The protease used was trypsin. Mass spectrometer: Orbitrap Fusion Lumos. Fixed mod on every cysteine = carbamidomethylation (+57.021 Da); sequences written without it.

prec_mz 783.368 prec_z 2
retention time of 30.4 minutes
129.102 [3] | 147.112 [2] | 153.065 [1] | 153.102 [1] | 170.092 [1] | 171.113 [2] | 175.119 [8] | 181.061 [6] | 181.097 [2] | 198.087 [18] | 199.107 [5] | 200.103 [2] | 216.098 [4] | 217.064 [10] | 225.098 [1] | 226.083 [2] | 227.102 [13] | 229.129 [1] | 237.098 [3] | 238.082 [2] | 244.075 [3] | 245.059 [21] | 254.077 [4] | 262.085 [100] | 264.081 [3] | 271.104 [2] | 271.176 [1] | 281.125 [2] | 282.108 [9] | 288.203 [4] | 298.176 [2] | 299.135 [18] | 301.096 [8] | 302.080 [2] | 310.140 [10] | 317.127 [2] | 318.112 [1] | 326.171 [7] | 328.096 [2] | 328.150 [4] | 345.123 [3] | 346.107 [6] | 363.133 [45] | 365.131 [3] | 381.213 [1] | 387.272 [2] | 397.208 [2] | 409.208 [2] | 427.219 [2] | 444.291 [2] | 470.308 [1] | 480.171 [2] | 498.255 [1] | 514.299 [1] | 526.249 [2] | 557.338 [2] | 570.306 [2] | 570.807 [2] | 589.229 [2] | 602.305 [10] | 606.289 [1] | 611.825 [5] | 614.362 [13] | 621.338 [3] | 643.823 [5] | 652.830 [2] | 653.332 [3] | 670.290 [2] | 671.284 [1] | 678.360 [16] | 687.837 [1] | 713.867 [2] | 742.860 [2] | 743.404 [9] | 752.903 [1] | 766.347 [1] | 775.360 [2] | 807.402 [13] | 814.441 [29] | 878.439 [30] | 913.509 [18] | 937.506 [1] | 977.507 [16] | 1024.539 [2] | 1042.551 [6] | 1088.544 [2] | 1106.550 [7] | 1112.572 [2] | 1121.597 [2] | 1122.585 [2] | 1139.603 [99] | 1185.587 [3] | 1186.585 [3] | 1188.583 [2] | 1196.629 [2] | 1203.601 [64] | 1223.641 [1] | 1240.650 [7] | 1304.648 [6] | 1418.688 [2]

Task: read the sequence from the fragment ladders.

Precursor: m/z 783.368; charge: 2+; neutral mass: 1564.721 Da.

Reading the y ions from the C-terminus, with water plus a proton (19.018) as the start:
y1 175.119: +156.101 = R
y2 288.203: +113.084 = L/I
y3 387.272: +99.069 = V
y5 621.338: +234.066 = tentatively M(+15.99) + S, order unknown
y6 678.360: +57.022 = G
y7 807.402: +129.042 = E
y8 878.439: +71.037 = A
y9 977.507: +99.068 = V
y10 1106.550: +129.043 = E
y11 1203.601: +97.051 = P
y12 1304.648: +101.047 = T
y13 1418.688: +114.040 = N
Gap between the last y ion and the whole peptide (MH+): 147.04 = M(+15.99)

The b ions, taken from the N-terminus, build up from a proton (1.007):
b2 262.085: +261.078 = tentatively C(+57.02) + T, or M(+15.99) + N, order unknown
b3 363.133: +101.048 = T
b5 589.229: +226.096 = tentatively E + P, order unknown

That gives M[Oxidation]NTPEVAEG(234.066 Da)VLR; these steps do not settle the rest. Any L could be I.

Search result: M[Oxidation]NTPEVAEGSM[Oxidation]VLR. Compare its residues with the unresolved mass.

234.066: SM[Oxidation], 234.067 by calculation
The peptide's calculated mass is 1564.723 Da.

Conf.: 99%
Matched peaks:
171.113: int(VA)
175.119: y1
181.097: int(TP-H2O)
198.087: b2-CH4SO
199.107: int(TP)
216.098: int(NT)
227.102: int(PE)
244.075: b2-H2O
245.059: b2-NH3
262.085: b2
271.176: y2-NH3
288.203: y2
299.135: b3-CH4SO
310.140: int(TPE-H2O)
326.171: int(PEV)
328.150: int(TPE)
345.123: b3-H2O
346.107: b3-NH3
363.133: b3
387.272: y3
397.208: int(PEVA)
427.219: int(TPEV)
470.308: y4-CH4SO
526.249: int(PEVAE)
557.338: y5-CH4SO
570.306: y11-CH4SO++
570.807: y11-CH4SO++ isotope
589.229: b5
602.305: y11++
614.362: y6-CH4SO
621.338: y5
643.823: y12-H2O++
652.830: y12++
653.332: y12++ isotope
670.290: b6-H2O
678.360: y6
743.404: y7-CH4SO
807.402: y7
814.441: y8-CH4SO
878.439: y8
913.509: y9-CH4SO
977.507: y9
1042.551: y10-CH4SO
1088.544: y10-H2O
1106.550: y10
1139.603: y11-CH4SO
1185.587: y11-H2O
1186.585: y11-NH3
1203.601: y11
1240.650: y12-CH4SO
1304.648: y12
1418.688: y13